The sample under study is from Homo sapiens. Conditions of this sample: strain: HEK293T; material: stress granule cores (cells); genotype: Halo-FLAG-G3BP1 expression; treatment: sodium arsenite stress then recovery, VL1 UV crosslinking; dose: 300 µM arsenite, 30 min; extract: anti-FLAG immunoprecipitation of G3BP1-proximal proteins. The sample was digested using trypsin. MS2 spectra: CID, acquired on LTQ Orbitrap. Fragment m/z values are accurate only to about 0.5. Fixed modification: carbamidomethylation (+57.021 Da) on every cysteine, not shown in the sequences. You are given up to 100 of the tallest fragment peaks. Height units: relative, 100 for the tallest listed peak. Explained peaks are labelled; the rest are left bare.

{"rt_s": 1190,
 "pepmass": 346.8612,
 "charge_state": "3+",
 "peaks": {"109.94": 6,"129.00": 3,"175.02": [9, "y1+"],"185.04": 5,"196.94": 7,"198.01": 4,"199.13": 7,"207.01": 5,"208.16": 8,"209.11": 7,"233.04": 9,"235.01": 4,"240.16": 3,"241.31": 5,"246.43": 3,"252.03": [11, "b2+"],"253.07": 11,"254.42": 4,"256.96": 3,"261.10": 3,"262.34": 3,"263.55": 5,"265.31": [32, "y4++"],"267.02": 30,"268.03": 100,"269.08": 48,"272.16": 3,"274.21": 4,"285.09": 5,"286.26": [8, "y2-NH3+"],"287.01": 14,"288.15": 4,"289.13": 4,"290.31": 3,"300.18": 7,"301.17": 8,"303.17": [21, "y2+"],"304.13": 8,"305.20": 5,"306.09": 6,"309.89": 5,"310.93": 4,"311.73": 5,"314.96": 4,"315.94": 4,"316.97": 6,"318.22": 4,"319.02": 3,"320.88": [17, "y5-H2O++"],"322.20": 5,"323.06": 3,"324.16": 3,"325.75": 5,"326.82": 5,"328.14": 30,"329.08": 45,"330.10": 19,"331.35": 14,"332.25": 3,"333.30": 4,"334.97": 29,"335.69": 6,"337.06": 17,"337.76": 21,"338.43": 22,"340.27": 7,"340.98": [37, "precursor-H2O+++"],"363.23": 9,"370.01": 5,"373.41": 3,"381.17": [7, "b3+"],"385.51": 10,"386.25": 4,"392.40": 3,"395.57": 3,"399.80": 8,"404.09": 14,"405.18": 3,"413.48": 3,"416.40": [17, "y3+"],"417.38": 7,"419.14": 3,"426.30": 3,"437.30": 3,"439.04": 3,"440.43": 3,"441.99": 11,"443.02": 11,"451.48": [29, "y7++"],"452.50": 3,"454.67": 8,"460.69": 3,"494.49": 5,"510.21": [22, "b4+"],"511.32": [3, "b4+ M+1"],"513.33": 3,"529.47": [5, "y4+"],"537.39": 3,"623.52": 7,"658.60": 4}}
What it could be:
* HNEELLKR 99%
Formula: C44H75N15O14
Calculated monoisotopic mass: 1037.5618 Da
Precursor error: -0.0 ppm
Intensity explained: 22%
Protein match: Structural maintenance of chromosomes protein 6 (SMC6, Q96SB8)
Residues: 698-705
Organism: Homo sapiens
Order not shown by the fragments: none